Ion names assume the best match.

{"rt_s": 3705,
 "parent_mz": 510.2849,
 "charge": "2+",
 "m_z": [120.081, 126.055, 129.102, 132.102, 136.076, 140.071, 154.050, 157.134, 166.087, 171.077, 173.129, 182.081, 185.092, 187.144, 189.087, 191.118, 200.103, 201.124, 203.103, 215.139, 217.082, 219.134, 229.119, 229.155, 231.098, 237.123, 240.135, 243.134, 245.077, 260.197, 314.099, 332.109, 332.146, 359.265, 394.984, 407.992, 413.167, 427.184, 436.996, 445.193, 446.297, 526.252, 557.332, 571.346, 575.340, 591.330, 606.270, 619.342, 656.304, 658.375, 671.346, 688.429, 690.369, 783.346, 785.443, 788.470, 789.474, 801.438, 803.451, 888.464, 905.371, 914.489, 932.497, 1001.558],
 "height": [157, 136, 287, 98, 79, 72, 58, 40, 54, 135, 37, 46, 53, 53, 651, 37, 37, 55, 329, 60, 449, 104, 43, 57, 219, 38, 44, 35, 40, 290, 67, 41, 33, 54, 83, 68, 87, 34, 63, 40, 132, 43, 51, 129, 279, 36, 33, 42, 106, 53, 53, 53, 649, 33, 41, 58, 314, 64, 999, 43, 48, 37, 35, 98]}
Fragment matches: 132.102: y1 | 201.124: y2-18 | 203.103: a2 | 215.139: y4-17^2+ | 219.134: y2 | 231.098: b2 | 332.146: b3 | 446.297: y4 | 557.332: y5-18 | 575.340: y5 | 688.429: y6 | 789.474: y7 | 801.438: b7 | 888.464: b8
Leading candidate: TETLEKVSI
Reliability: 0.99
Molecular formula: C44H78N10O17
Theoretical neutral mass: 1018.5546 Da
Matched intensity: 24%
From protein: Plectin (PLEC, Q15149)
Protein positions: 4423-4431
Precursor neutral mass: 1018.555 Da
Residues the ladder does not order: T1-E2, K6-V7
Likely co-fragmented peptide: SEIDESVKL (2+, m/z 510.27): 217.082: b2 | 260.197: y2 | 359.265: y3 | 445.193: b4 | 690.369: y6 | 803.451: y7 | 932.497: y8

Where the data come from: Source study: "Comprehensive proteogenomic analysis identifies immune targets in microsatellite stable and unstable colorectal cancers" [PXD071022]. Biological source: Homo sapiens. Sample conditions: material: primary tumor tissue (colon); clinical group: colorectal adenocarcinoma; extract: HLA class I peptides (W6/32 immunoprecipitation). A protease was not used on the sample before the peptides were measured. Mass spectrometer used: Orbitrap Ascend.